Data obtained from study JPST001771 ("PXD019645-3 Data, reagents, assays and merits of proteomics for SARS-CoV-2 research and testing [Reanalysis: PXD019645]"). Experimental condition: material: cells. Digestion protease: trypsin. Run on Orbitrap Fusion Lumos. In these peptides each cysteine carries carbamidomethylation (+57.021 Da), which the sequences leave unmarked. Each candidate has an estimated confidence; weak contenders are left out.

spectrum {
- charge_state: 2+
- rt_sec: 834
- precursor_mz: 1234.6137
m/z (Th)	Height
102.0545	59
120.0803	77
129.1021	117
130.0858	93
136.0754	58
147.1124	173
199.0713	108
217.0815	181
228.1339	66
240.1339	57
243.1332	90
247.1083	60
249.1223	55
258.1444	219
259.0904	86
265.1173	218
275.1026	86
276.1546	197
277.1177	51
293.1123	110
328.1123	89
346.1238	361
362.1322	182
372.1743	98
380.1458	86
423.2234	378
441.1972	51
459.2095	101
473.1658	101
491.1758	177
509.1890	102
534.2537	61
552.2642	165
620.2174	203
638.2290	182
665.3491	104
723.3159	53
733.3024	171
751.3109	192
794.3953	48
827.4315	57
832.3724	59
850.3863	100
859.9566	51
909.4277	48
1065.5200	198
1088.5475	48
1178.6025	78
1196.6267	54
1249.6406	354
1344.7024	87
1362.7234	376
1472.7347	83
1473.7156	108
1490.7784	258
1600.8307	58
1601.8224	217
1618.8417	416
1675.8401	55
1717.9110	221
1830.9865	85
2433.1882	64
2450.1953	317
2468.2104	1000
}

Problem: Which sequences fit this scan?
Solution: EYSEELVQQLALRDELEFEK (confidence 99%)

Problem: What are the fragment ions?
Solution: 102.0545 a1; 120.0803 imm F; 129.1021 y1-H2O; 130.0858 y1-NH3; 136.0754 imm Y; 147.1124 y1; 199.0713 int. SE-H2O; 217.0815 int. SE; 228.1339 int. VQ; 243.1332 int. EL; 249.1223 int. EF-CO; 258.1444 y2-H2O; 259.0904 int. EE; 265.1173 a2; 275.1026 b2-H2O; 276.1546 y2; 277.1177 int. EF; 293.1123 b2; 328.1123 int. SEE-H2O; 346.1238 int. SEE; 362.1322 b3-H2O; 372.1743 int. EEL; 380.1458 b3; 423.2234 y3; 459.2095 int. SEEL; 491.1758 b4-H2O; 509.1890 b4; 534.2537 y4-H2O; 552.2642 y4; 620.2174 b5-H2O; 638.2290 b5; 665.3491 y5; 723.3159 a6; 733.3024 b6-H2O; 751.3109 b6; 794.3953 y6; 832.3724 b7-H2O; 850.3863 b7; 1065.5200 y8; 1178.6025 y9; 1249.6406 y10; 1344.7024 y11-H2O; 1362.7234 y11; 1490.7784 y12; 1600.8307 y13-H2O; 1601.8224 y13-NH3; 1618.8417 y13; 1717.9110 y14; 1830.9865 y15; 2468.2104 precursor